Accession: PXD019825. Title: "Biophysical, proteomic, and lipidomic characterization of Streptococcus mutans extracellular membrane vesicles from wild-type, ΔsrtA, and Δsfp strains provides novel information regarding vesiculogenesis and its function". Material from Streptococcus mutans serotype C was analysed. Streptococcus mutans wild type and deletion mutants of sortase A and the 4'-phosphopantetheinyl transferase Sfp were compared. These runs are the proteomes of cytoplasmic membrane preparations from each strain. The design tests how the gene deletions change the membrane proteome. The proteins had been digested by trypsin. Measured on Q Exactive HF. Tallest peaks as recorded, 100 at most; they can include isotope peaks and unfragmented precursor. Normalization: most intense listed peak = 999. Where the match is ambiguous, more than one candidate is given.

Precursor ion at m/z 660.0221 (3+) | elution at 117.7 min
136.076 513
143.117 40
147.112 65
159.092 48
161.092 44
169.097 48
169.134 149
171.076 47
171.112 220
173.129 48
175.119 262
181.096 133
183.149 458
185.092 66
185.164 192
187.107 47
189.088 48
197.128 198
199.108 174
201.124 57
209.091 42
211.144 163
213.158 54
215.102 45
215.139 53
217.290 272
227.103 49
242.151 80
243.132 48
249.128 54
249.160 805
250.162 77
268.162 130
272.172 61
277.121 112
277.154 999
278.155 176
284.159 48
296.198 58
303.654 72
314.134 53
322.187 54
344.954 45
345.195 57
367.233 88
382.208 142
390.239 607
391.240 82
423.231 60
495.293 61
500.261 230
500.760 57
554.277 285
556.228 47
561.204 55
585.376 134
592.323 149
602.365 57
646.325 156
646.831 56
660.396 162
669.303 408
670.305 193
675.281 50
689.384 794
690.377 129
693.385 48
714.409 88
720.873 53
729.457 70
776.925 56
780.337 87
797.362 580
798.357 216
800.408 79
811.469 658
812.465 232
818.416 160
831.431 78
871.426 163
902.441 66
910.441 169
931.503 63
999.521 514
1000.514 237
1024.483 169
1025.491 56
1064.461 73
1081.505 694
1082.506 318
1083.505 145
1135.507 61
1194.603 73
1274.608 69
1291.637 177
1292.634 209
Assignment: LYLVPTPIGNLQDMTFR (0.99)
Matched intensity: 60%; Species: Streptococcus mutans; Residues whose order the peaks leave open: L1-Y2, V4-T6
Labelled peaks: 136.08 = imm(Y), 143.12 = int(IG-CO), 169.13 = int(VP-CO), 171.11 = int(IG), 175.12 = y1, 181.10 = int(PT-H2O), 183.15 = int(PI-CO), 185.16 = int(LV-CO), 197.13 = int(VP), 199.11 = int(PT), 211.14 = int(PI), 213.16 = int(LV), 242.15 = int(LQ), 249.16 = a2, 250.16 = a2 13C, 277.15 = b2, 278.16 = b2 13C, 322.19 = y2, 382.21 = int(PIGN), 390.24 = b3, 391.24 = b3 13C, 423.23 = y3, 495.29 = int(PIGNL), 554.28 = y4, 646.33 = y11(2+), 646.83 = y11(2+) 13C, 669.30 = y5, 670.31 = y5 13C, 780.34 = y6-NH3, 797.36 = y6, 910.44 = y7, 1024.48 = y8, 1025.49 = y8 13C, 1064.46 = y9-NH3, 1081.51 = y9, 1082.51 = y9 13C, 1083.51 = y9 13C2, 1194.60 = y10, 1274.61 = y11-NH3, 1291.64 = y11, 1292.63 = y11 13C